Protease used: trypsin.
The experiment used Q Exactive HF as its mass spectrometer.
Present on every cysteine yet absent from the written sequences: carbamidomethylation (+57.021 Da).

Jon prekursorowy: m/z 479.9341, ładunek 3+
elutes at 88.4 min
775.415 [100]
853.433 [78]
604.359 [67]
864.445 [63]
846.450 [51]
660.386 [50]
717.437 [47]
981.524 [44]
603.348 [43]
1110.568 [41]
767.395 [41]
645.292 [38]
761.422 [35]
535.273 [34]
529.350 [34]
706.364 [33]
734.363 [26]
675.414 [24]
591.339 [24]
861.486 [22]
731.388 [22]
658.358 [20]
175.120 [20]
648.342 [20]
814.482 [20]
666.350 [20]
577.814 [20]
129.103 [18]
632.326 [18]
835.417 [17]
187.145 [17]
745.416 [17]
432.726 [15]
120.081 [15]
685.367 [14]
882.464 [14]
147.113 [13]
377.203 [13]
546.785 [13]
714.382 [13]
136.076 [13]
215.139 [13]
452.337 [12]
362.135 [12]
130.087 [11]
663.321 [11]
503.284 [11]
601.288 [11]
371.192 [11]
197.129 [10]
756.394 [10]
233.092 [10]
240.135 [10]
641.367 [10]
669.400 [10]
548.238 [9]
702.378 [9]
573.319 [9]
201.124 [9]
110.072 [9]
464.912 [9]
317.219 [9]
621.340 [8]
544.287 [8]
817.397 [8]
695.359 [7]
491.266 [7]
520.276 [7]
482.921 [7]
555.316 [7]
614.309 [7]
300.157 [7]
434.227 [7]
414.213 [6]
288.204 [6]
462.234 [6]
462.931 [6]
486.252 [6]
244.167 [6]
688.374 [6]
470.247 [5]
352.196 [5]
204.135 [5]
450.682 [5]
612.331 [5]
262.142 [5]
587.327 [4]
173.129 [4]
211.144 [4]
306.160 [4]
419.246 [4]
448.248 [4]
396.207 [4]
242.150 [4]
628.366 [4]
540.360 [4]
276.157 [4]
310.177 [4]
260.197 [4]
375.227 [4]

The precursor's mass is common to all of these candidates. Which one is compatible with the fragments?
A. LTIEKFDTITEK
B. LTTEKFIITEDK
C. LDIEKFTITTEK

A; LTIEKFDTITEK. Tally of matched b and y ions: 11 for A, 5 for B and 4 for C.

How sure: high, 99%
Annotation: imm. F = 120.081, y1-H2O = 129.103, y1-NH3 = 130.087, y1 = 147.113, a2 = 187.145, b2-H2O = 197.129, b2 = 215.139, y2 = 276.157, y3 = 377.203, y8²⁺ = 491.266, y9-H2O²⁺ = 546.785, y5-H2O = 573.319, y5 = 591.339, y10²⁺ = 612.331, y6 = 706.364, y7-H2O = 835.417, y7 = 853.433, y8 = 981.524, y9 = 1110.568